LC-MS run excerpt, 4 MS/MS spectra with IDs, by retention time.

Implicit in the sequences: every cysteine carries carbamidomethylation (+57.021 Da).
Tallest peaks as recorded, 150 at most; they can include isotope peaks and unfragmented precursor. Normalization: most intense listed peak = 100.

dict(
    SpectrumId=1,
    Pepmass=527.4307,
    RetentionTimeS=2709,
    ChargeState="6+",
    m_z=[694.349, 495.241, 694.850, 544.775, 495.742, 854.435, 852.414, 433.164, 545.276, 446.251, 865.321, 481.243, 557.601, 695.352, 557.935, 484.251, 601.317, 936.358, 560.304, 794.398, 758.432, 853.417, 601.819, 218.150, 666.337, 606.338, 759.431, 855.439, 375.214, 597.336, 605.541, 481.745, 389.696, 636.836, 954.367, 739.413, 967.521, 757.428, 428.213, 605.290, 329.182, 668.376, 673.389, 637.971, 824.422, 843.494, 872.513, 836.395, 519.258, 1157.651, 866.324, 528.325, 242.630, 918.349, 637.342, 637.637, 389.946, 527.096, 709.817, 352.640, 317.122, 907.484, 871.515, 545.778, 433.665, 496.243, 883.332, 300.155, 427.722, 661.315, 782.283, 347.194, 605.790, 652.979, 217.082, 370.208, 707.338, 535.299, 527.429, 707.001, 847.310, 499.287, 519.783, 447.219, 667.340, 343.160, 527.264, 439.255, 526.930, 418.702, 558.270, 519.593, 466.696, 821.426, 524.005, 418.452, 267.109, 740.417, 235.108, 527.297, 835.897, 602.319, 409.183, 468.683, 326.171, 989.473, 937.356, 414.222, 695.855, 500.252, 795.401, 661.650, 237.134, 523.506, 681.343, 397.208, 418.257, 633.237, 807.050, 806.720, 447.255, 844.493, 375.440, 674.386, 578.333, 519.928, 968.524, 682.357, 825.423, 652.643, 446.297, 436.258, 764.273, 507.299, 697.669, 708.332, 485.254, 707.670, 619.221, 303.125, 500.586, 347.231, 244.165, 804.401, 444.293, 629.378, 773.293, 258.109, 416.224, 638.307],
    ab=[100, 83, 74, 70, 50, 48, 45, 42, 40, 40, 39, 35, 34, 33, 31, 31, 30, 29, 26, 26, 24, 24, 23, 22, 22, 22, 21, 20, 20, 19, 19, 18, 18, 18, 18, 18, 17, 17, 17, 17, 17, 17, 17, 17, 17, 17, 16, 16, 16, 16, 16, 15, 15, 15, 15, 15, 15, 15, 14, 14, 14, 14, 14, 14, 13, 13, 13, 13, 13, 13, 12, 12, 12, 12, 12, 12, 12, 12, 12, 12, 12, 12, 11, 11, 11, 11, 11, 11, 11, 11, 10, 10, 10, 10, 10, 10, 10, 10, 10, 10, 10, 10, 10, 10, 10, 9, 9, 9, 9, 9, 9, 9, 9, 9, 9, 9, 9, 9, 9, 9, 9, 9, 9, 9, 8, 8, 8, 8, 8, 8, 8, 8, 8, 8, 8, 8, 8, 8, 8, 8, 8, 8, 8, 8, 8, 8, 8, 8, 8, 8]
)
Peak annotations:
m/z 218.150: y2
m/z 347.194: y3
m/z 484.251: y4
m/z 242.630: y4^2
m/z 597.336: y5
m/z 668.376: y6
m/z 739.413: y7
m/z 370.208: y7^2
m/z 854.435: y8
m/z 427.722: y8^2
m/z 967.521: y9
m/z 519.783: y10^2
m/z 416.224: y12^3
m/z 681.343: y13^2
m/z 500.252: y14^3
m/z 519.258: y15^3
m/z 835.897: y16^2
m/z 557.601: y16^3
m/z 652.643: y19^3
m/z 375.214: b3
m/z 446.251: b4
m/z 666.337: b6
m/z 852.414: b7
m/z 989.473: b8
m/z 495.241: b8^2
m/z 544.775: b9^2
m/z 601.317: b10^2
m/z 636.836: b11^2
m/z 694.349: b12^2
m/z 637.637: b17^3
m/z 661.315: b18^3
m/z 707.001: b19^3
m/z 806.720: b22^3
m/z 329.182: y3-18
m/z 418.257: a4
m/z 824.422: a7
m/z 526.930: precursor^6
m/z 235.108: internal-AY
m/z 237.134: internal-HV
m/z 258.109: internal-DAA
m/z 267.109: internal-HE
m/z 300.155: internal-IAD
m/z 409.183: internal-VDGH
m/z 447.255: b4+i
m/z 485.254: y4+i
m/z 495.742: b8^2+i
m/z 496.243: b8^2+2i
m/z 500.586: y14^3+i
m/z 519.593: y15^3+i
m/z 519.928: y15^3+2i
m/z 527.096: precursor^6+i
m/z 527.264: precursor^6+2i
m/z 527.429: precursor^6+3i
m/z 545.276: b9^2+i
m/z 545.778: b9^2+2i
m/z 557.935: y16^3+i
m/z 558.270: y16^3+2i
m/z 601.819: b10^2+i
m/z 602.319: b10^2+2i
m/z 637.342: b11^2+i
m/z 637.971: b17^3+i
m/z 638.307: b17^3+2i
m/z 652.979: y19^3+i
m/z 661.650: b18^3+i
m/z 667.340: b6+i
m/z 694.850: b12^2+i
m/z 695.352: b12^2+2i
m/z 695.855: b12^2+3i
m/z 707.338: b19^3+i
m/z 707.670: b19^3+2i
m/z 740.417: y7+i
m/z 807.050: b22^3+i
m/z 825.423: a7+i
m/z 836.395: y16^2+i
m/z 853.417: b7+i
m/z 855.439: y8+i
m/z 968.524: y9+i
Proposed peptide: RFAAYGWHVIADVDGHDAHALDAALHEAK at M+3, very high
Backbone bonds with an ion: 24 of 28
Order not fixed by the main ion series: R1-A3, Y5-G6, A28-K29

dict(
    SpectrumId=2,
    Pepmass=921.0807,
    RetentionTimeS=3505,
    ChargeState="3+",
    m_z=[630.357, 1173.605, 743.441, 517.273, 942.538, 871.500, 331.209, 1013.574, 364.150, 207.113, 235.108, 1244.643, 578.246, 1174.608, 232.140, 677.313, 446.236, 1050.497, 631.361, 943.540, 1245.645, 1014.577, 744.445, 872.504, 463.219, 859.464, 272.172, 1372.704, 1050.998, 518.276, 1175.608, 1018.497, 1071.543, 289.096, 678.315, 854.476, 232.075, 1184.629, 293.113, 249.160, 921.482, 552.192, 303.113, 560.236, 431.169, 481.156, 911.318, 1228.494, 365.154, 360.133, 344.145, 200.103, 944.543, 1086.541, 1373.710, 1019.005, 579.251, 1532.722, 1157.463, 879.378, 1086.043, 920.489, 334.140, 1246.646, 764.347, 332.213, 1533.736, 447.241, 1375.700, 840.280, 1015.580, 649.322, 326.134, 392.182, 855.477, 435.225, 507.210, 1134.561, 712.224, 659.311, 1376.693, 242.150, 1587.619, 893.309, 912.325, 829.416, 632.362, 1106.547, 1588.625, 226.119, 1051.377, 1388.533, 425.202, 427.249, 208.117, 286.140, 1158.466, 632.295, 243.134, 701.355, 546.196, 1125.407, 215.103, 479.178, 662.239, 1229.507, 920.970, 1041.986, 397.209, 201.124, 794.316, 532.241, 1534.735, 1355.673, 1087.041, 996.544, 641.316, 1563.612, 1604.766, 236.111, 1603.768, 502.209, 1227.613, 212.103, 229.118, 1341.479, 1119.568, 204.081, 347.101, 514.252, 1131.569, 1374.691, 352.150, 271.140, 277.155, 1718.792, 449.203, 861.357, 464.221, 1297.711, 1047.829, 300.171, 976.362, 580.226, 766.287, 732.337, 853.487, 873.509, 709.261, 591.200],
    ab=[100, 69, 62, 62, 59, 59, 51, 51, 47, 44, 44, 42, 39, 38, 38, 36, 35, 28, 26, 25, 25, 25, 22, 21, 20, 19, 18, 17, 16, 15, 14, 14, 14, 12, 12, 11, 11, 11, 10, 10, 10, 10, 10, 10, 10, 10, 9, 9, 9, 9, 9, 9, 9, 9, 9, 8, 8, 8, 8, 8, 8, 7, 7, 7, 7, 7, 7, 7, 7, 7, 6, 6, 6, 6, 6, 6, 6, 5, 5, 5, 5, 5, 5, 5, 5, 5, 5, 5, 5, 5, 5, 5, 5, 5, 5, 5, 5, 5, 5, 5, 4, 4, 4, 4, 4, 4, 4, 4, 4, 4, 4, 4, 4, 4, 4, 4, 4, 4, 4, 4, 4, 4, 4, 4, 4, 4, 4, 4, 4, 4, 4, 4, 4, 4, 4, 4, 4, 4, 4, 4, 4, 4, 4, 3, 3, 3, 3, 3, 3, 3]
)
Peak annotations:
m/z 232.140: y2
m/z 331.209: y3
m/z 446.236: y4
m/z 517.273: y5
m/z 630.357: y6
m/z 743.441: y7
m/z 871.500: y8
m/z 942.538: y9
m/z 1013.574: y10
m/z 1173.605: y11
m/z 1244.643: y12
m/z 1372.704: y13
m/z 1532.722: y14
m/z 1603.768: y15
m/z 1718.792: y16
m/z 235.108: b2
m/z 364.150: b3
m/z 463.219: b4
m/z 578.246: b5
m/z 677.313: b6
m/z 764.347: b7
m/z 879.378: b8
m/z 1157.463: b10
m/z 1228.494: b11
m/z 1388.533: b12
m/z 1587.619: b14
m/z 853.487: y8-18
m/z 854.476: y8-17
m/z 427.249: y8-18^2
m/z 996.544: y10-17
m/z 1227.613: y12-17
m/z 1355.673: y13-17
m/z 560.236: b5-18
m/z 861.357: b8-18
m/z 207.113: a2
m/z 435.225: a4
m/z 649.322: a6
m/z 200.103: internal-QA
m/z 201.124: internal-EV-28
m/z 204.081: internal-AC-28
m/z 215.103: internal-VD
m/z 229.118: internal-EV
m/z 232.075: internal-AC
m/z 242.150: internal-QI
m/z 271.140: internal-AAQ
m/z 286.140: internal-ADV
m/z 289.096: internal-CQ
m/z 293.113: internal-YE
m/z 303.113: internal-ACA
m/z 326.134: internal-EVD-18
m/z 344.145: internal-EVD
m/z 347.101: internal-DAC
m/z 360.133: internal-ACQ
m/z 392.182: internal-YEV
m/z 431.169: internal-ACQA
m/z 481.156: internal-SDYD
m/z 507.210: internal-YEVD
m/z 208.117: a2+i
m/z 236.111: b2+i
m/z 332.213: y3+i
m/z 365.154: b3+i
m/z 447.241: y4+i
m/z 464.221: b4+i
m/z 518.276: y5+i
m/z 579.251: b5+i
m/z 631.361: y6+i
m/z 632.362: y6+2i
m/z 678.315: b6+i
m/z 744.445: y7+i
m/z 855.477: y8-17+i
m/z 872.504: y8+i
m/z 873.509: y8+2i
m/z 943.540: y9+i
m/z 944.543: y9+2i
m/z 1014.577: y10+i
m/z 1015.580: y10+2i
m/z 1158.466: b10+i
m/z 1174.608: y11+i
m/z 1175.608: y11+2i
m/z 1229.507: b11+i
m/z 1245.645: y12+i
m/z 1246.646: y12+2i
m/z 1373.710: y13+i
m/z 1533.736: y14+i
m/z 1534.735: y14+2i
m/z 1588.625: b14+i
m/z 1604.766: y15+i
Proposed peptide: AYEVDVSDYDACQACAAQILADVGR at M+1, very high
Backbone bonds with an ion: 22 of 24
Order not fixed by the main ion series: A1-Y2, G24-R25

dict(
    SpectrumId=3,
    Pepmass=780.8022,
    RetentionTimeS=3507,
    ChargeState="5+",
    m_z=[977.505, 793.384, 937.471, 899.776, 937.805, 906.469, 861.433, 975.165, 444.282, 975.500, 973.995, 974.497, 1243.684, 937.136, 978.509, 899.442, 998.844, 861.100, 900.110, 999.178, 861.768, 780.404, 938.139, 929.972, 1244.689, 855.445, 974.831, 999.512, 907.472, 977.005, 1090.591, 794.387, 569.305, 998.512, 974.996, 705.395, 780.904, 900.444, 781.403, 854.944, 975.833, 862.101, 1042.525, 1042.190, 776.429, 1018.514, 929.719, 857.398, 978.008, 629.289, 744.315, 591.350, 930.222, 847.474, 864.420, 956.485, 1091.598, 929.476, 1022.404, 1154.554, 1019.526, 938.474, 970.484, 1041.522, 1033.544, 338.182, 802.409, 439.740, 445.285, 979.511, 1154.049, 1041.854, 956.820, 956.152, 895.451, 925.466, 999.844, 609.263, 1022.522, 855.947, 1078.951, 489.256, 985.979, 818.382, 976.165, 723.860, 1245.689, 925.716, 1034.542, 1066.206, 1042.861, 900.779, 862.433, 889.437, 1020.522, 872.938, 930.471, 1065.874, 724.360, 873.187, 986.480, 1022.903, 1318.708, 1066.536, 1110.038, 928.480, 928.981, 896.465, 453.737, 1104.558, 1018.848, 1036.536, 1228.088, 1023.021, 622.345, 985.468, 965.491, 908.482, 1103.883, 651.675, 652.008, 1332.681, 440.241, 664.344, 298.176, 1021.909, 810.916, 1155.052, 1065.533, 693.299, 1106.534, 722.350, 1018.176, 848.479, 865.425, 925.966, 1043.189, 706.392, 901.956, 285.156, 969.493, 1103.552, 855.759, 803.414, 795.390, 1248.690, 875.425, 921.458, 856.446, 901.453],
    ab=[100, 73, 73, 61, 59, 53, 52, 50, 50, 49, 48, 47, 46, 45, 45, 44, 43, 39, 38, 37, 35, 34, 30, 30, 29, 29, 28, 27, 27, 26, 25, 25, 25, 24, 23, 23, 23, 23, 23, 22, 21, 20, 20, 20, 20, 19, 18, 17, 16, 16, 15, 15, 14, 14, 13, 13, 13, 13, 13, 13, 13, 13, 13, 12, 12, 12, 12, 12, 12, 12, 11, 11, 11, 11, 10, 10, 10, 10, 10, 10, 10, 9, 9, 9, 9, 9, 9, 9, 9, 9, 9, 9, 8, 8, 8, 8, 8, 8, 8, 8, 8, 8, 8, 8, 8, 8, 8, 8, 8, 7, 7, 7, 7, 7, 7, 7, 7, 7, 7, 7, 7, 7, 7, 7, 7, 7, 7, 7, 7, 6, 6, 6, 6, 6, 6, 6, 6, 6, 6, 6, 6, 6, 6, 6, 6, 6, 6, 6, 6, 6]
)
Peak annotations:
m/z 444.282: y4
m/z 591.350: y5
m/z 705.395: y6
m/z 776.429: y7
m/z 847.474: y8
m/z 1033.544: y9
m/z 1243.684: y11
m/z 622.345: y11^2
m/z 854.944: y15^2
m/z 928.480: y16^2
m/z 977.005: y17^2
m/z 651.675: y17^3
m/z 861.100: y22^3
m/z 899.442: y23^3
m/z 937.136: y24^3
m/z 998.512: y26^3
m/z 664.344: b6
m/z 793.384: b7
m/z 906.469: b8
m/z 453.737: b8^2
m/z 977.505: b9
m/z 489.256: b9^2
m/z 1090.591: b10
m/z 1318.708: b12
m/z 973.995: b17^2
m/z 1022.522: b18^2
m/z 956.152: b25^3
m/z 1018.176: b26^3
m/z 1065.533: b28^3
m/z 1103.552: b29^3
m/z 810.916: y14-17^2
m/z 889.437: b8-17
m/z 965.491: b17-17^2
m/z 975.500: precursor^4
m/z 298.176: internal-PLS
m/z 445.285: y4+i
m/z 652.008: y17^3+i
m/z 794.387: b7+i
m/z 795.390: b7+2i
m/z 848.479: y8+i
m/z 855.445: y15^2+i
m/z 855.947: y15^2+2i
m/z 856.446: y15^2+3i
m/z 861.433: y22^3+i
m/z 861.768: y22^3+2i
m/z 862.101: y22^3+3i
m/z 899.776: y23^3+i
m/z 900.110: y23^3+2i
m/z 900.444: y23^3+3i
m/z 907.472: b8+i
m/z 908.482: b8+2i
m/z 928.981: y16^2+i
m/z 929.476: y16^2+2i
m/z 937.471: y24^3+i
m/z 937.805: y24^3+2i
m/z 938.139: y24^3+3i
m/z 956.485: b25^3+i
m/z 956.820: b25^3+2i
m/z 974.497: b17^2+i
m/z 974.996: b17^2+2i
m/z 978.509: b9+i
m/z 979.511: b9+2i
m/z 998.844: y26^3+i
m/z 999.178: y26^3+2i
m/z 999.512: y26^3+3i
m/z 1018.514: b26^3+i
m/z 1018.848: b26^3+2i
m/z 1023.021: b18^2+i
m/z 1034.542: y9+i
m/z 1065.874: b28^3+i
m/z 1066.206: b28^3+2i
m/z 1066.536: b28^3+3i
m/z 1091.598: b10+i
m/z 1103.883: b29^3+i
m/z 1244.689: y11+i
m/z 1245.689: y11+2i
Proposed peptide: ALLNHDEIALIDVREEDPFAQEHPLWAANFPLSK at M+1, very high
Backbone bonds with an ion: 17 of 33
Organism: Cupriavidus necator
Order not fixed by the main ion series: A1-D6, V13-D17, A20-H23, P24-L25, P31-K34

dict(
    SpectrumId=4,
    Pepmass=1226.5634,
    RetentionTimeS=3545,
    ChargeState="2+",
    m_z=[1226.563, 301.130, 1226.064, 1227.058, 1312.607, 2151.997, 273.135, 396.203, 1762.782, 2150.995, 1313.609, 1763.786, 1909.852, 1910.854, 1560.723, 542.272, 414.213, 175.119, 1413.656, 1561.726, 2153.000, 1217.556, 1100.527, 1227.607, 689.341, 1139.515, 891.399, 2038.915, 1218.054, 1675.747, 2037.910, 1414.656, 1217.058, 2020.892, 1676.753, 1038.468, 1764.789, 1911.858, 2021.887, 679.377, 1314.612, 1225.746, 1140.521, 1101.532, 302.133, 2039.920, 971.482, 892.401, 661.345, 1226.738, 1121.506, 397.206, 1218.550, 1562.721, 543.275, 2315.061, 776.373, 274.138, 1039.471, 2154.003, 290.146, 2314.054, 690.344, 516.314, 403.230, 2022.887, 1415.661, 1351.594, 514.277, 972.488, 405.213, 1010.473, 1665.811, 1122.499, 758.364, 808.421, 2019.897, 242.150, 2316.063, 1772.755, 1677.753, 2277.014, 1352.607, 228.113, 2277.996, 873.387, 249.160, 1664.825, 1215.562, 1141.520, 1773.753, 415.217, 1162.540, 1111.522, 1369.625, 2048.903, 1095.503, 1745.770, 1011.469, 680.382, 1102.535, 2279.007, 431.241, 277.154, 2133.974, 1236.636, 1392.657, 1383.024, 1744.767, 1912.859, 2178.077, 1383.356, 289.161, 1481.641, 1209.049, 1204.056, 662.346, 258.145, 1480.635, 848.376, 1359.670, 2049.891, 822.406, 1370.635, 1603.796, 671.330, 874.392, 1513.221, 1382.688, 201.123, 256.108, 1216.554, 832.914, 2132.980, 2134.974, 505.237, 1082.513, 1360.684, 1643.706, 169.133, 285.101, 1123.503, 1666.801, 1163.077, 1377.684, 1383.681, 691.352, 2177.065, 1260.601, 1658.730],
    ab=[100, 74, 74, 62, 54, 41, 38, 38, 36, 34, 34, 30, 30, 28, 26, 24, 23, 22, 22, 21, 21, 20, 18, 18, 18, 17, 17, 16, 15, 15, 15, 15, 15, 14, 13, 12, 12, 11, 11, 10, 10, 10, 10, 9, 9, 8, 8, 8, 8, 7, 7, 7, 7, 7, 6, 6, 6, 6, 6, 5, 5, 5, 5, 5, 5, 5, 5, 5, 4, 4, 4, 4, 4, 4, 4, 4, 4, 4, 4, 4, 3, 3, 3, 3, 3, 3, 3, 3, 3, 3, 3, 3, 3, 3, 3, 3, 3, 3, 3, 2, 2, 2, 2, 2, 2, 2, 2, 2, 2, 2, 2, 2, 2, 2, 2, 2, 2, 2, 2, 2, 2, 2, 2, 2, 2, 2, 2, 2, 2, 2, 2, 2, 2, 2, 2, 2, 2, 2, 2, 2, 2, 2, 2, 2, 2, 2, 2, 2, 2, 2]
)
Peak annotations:
m/z 175.119: y1
m/z 290.146: y2
m/z 403.230: y3
m/z 516.314: y4
m/z 679.377: y5
m/z 808.421: y6
m/z 971.482: y7
m/z 1100.527: y8
m/z 1215.562: y9
m/z 1312.607: y10
m/z 1413.656: y11
m/z 1560.723: y12
m/z 1675.747: y13
m/z 1762.782: y14
m/z 1909.852: y15
m/z 2037.910: y16
m/z 2150.995: y17
m/z 2314.054: y18
m/z 301.130: b2
m/z 414.213: b3
m/z 542.272: b4
m/z 689.341: b5
m/z 776.373: b6
m/z 891.399: b7
m/z 1038.468: b8
m/z 1139.515: b9
m/z 1351.594: b11
m/z 1480.635: b12
m/z 1643.706: b13
m/z 1772.755: b14
m/z 2048.903: b16
m/z 2277.014: b18
m/z 1082.513: y8-18
m/z 1658.730: y13-17
m/z 1744.767: y14-18
m/z 2019.897: y16-18
m/z 2020.892: y16-17
m/z 2132.980: y17-18
m/z 396.203: b3-18
m/z 671.330: b5-18
m/z 758.364: b6-18
m/z 873.387: b7-18
m/z 1121.506: b9-18
m/z 273.135: a2
m/z 514.277: a4
m/z 661.345: a5
m/z 1010.473: a8
m/z 1111.522: a9
m/z 1217.058: precursor-18^2
m/z 1226.064: precursor^2
m/z 242.150: internal-LQ
m/z 249.160: internal-YL-28
m/z 277.154: internal-YL
m/z 405.213: internal-YLQ
m/z 274.138: a2+i
m/z 302.133: b2+i
m/z 397.206: b3-18+i
m/z 415.217: b3+i
m/z 543.275: b4+i
m/z 662.346: a5+i
m/z 680.382: y5+i
m/z 690.344: b5+i
m/z 691.352: b5+2i
m/z 874.392: b7-18+i
m/z 892.401: b7+i
m/z 972.488: y7+i
m/z 1011.469: a8+i
m/z 1039.471: b8+i
m/z 1101.532: y8+i
m/z 1102.535: y8+2i
m/z 1122.499: b9-18+i
m/z 1123.503: b9-18+2i
m/z 1140.521: b9+i
m/z 1141.520: b9+2i
m/z 1217.556: precursor-18^2+i
m/z 1218.054: precursor-18^2+2i
m/z 1218.550: precursor-18^2+3i
m/z 1226.563: precursor^2+i
m/z 1227.058: precursor^2+2i
m/z 1313.609: y10+i
m/z 1314.612: y10+2i
m/z 1352.607: b11+i
m/z 1414.656: y11+i
m/z 1415.661: y11+2i
m/z 1481.641: b12+i
m/z 1561.726: y12+i
m/z 1562.721: y12+2i
m/z 1676.753: y13+i
m/z 1677.753: y13+2i
m/z 1745.770: y14-18+i
m/z 1763.786: y14+i
m/z 1764.789: y14+2i
m/z 1773.753: b14+i
m/z 1910.854: y15+i
m/z 1911.858: y15+2i
m/z 1912.859: y15+3i
m/z 2021.887: y16-17+i
m/z 2022.887: y16-17+2i
m/z 2038.915: y16+i
m/z 2039.920: y16+2i
m/z 2049.891: b16+i
m/z 2133.974: y17-18+i
m/z 2134.974: y17-18+2i
m/z 2151.997: y17+i
m/z 2153.000: y17+2i
m/z 2154.003: y17+3i
m/z 2315.061: y18+i
m/z 2316.063: y18+2i
Proposed peptide: HYLQFSDFTPDEYEYLLDR at M+1, very high
Backbone bonds with an ion: 18 of 18
Organism: Cupriavidus necator
Order not fixed by the main ion series: none

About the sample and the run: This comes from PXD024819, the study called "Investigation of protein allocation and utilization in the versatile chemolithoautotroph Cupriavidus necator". Species sampled: Cupriavidus necator H16. The sample: strain: H16 (DSM 428); genome: GCA_000009285.2; material: whole cells; setting: chemostat steady state; medium: minimal medium, ammonium limitation (fructose carbon source); dilution rate: 0.20 per hour. Proteolysis: trypsin. Instrument: Q Exactive HF, HCD.